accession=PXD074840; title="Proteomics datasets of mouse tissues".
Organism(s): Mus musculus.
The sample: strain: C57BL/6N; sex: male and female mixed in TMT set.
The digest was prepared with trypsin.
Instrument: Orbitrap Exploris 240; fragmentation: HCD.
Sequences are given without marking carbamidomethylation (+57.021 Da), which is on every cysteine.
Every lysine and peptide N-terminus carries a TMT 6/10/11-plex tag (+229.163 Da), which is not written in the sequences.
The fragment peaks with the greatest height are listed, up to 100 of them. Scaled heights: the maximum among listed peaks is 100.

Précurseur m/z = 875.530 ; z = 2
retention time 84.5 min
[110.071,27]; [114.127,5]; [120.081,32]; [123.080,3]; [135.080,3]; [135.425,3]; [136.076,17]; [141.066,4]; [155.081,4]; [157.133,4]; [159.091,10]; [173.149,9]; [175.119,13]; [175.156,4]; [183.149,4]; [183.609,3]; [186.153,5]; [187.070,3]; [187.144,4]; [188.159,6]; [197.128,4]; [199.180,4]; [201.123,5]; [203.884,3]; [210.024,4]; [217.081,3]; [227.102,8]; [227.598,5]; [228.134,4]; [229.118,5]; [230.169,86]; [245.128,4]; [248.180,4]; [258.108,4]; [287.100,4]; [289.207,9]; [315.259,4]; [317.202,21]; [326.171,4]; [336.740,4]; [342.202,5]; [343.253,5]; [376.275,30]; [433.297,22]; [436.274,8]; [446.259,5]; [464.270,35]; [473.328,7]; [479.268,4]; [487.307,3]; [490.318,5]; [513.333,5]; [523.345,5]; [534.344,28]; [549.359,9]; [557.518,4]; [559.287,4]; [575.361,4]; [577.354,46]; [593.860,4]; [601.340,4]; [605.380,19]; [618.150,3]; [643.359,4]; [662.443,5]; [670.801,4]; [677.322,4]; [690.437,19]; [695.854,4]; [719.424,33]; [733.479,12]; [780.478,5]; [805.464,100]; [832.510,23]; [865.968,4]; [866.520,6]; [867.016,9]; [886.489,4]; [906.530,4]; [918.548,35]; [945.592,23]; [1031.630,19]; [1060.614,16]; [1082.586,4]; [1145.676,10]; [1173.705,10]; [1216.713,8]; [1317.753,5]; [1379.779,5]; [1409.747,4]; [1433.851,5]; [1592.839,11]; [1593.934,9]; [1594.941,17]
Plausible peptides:
#1 SFLLDLLNATGK (99%)
Modifications: only the fixed ones
Formula: C75[13C]8H138N16[15N]2O22
Calculated monoisotopic mass: 1749.0442 Da
Share of listed intensity explained: 67%
Backbone bonds with an ion: 11 of 11
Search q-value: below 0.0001
Precursor neutral mass: 1749.045 Da
Interpreted peaks:
immonium F: 120.081
internal LD-CO: 201.123
internal LN: 228.134
internal LD: 229.118
cleaved tag: 230.169
a1: 289.207
b1: 317.202
internal LLD: 342.202
y1: 376.275
y2: 433.297
a2: 436.274
b2-H2O: 446.259
b2: 464.270
y3: 534.344
a3: 549.359
b3: 577.354
y4: 605.380
a4: 662.443
b4: 690.437
y5: 719.424
b5: 805.464
y6: 832.510
precursor-H2O++: 866.520
precursor-NH3++: 867.016
b6: 918.548
y7: 945.592
b7: 1031.630
y8: 1060.614
b8: 1145.676
y9: 1173.705
b9: 1216.713
b10: 1317.753
y11: 1433.851